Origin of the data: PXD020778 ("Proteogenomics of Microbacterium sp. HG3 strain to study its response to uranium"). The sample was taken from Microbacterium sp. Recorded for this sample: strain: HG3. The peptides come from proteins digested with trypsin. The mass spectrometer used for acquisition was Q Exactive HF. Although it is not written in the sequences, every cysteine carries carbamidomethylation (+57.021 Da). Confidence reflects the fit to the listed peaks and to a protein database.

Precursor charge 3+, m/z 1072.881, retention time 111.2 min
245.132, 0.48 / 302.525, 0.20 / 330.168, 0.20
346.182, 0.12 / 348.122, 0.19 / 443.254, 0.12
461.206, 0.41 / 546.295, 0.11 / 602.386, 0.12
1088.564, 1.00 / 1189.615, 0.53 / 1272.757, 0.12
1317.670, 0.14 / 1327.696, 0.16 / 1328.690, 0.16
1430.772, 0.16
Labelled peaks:
mz,ion
602.386,y6
1088.564,y10
1189.615,y11
1317.670,y12
245.132,b2
346.182,b3
461.206,b4
330.168,int(TDI)
348.122,int(MTD)
Peptide call: LMTDITAADLRGPTACVLQTPEEMLATVAK
How sure: 90%
Mods: only the fixed ones
Molecular formula: C137H234N36O46S3
Theoretical neutral mass: 3215.6240 Da
Intensity explained: 75%
Cleavages seen: 7 of 29
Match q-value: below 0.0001
Measured neutral mass: 3215.621 Da
Residues whose order the peaks leave open: L1-M2, I5-L18, P21-M24, L25-K30